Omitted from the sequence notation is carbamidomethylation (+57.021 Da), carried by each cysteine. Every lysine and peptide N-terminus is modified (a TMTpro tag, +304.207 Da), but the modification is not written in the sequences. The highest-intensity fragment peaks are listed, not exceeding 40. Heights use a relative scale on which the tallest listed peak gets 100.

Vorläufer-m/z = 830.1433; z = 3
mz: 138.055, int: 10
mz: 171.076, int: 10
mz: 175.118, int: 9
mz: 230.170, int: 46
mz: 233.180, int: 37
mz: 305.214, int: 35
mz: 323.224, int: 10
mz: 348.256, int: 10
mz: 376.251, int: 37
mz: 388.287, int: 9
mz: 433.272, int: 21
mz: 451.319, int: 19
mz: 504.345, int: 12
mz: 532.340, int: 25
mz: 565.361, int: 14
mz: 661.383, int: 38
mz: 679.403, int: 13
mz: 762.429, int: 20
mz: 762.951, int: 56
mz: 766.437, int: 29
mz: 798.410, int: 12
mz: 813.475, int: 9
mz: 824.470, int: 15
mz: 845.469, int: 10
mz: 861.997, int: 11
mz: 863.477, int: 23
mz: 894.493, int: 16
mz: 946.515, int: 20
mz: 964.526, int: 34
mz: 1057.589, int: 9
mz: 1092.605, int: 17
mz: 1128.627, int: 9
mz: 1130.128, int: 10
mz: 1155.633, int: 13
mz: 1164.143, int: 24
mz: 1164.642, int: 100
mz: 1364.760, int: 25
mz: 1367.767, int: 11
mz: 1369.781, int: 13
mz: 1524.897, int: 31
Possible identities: none found
Neutral mass: 2487.408 Da

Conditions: Source species: Homo sapiens. Digestion: trypsin. Instrument: Orbitrap Exploris 480, HCD.